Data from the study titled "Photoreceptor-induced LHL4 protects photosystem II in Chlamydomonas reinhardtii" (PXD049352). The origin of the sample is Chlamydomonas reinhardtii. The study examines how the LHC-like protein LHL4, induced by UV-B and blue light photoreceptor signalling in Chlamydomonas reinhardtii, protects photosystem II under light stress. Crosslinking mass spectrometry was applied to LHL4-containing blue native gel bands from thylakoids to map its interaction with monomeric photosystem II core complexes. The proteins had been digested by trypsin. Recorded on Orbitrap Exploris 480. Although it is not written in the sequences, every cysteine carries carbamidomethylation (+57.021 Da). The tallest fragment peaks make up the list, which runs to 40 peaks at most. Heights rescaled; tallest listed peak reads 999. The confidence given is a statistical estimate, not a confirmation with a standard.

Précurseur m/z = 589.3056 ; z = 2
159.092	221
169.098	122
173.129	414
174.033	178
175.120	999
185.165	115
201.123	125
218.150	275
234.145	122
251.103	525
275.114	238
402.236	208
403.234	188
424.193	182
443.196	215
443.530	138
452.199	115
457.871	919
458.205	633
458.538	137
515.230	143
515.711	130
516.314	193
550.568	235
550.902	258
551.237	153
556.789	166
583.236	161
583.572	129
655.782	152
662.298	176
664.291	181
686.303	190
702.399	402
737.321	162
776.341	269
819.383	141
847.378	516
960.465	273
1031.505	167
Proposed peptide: M[Oxidation]LNS[Dehydrated]AFNALAK
Confidence: 0.55
Lower-ranked matches: none
Measured neutral mass: 1176.597 Da
Peak annotations:
y2-NH3	201.123
y2	218.150
b5	515.230
y5	516.314
b6	662.298
b7	776.341
a8	819.383
b8	847.378
b9	960.465
b10	1031.505